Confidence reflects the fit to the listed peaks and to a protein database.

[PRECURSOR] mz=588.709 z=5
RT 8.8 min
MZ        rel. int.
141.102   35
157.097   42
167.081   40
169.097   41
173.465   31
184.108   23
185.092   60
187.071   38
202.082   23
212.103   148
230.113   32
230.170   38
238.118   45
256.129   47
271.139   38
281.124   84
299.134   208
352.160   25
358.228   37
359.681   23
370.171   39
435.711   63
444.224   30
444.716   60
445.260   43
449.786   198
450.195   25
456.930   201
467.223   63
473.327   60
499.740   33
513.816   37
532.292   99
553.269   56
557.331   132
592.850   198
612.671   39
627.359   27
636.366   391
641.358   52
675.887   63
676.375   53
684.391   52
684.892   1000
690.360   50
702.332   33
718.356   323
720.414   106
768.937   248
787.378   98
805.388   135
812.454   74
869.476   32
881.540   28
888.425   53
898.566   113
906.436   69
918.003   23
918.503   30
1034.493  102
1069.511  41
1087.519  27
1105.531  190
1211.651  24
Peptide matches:
1. (+229.16)-QSSGESTQAPNSPAPSASQPATRPK(+229.16) (confident)
PTMs: a TMT 6/10/11-plex tag on the N-terminus and a TMT 6/10/11-plex tag on K25
Explained intensity: 89%
Backbone bonds with an ion: 19 of 24
Protein: Translation initiation factor 4B-like protein (CTHT_0026950, G0S6U9)
Protein positions: 284-308
Precursor neutral mass: 2938.509 Da
Order taken from the database: G4-E5, P20-R23, P24-K25
Assigned peaks:
mz,ion
141.102,internal AP-CO
157.097,internal SP-CO
167.081,internal SP-H2O
169.097,internal AP
184.108,internal PN-CO
185.092,internal SP
187.071,internal GE
202.082,internal NS
212.103,internal PN
230.113,internal TQ
230.170,cleaved tag
238.118,internal SPA-H2O
256.129,internal SPA
281.124,internal PNS-H2O
299.134,internal PNS
358.228,b1
370.171,internal APNS
445.260,b2
449.786,y6++
456.930,y11+++
467.223,internal PNSPA
473.327,y2
513.816,y7++
532.292,b3
557.331,y8++
592.850,y9++
627.359,y10-H2O++
636.366,y10++
675.887,y11-H2O++
676.375,y11-NH3++
684.892,y11++
690.360,a5
718.356,b5
720.414,y12++
768.937,y13++
787.378,b6-H2O
805.388,b6
812.454,y14++
869.476,y15++
881.540,y6-NH3
888.425,b7-H2O
898.566,y6
906.436,b7
918.003,y16++
918.503,y16++ 13C
1034.493,b8
1087.519,b9-H2O
1105.531,b9

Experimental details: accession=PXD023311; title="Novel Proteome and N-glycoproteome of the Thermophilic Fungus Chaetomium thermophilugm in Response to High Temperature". In terms of species, the sample is from Thermochaetoides thermophila. Experimental condition: strain: CGMCC 3.17990; material: mycelium; medium: CCM medium; time: 3 days growth; temperature: 30, 50 and 55 °C mixed in one TMT set; fraction: 3. Digest: trypsin. Fragmentation by HCD; spectra measured on Q Exactive Plus.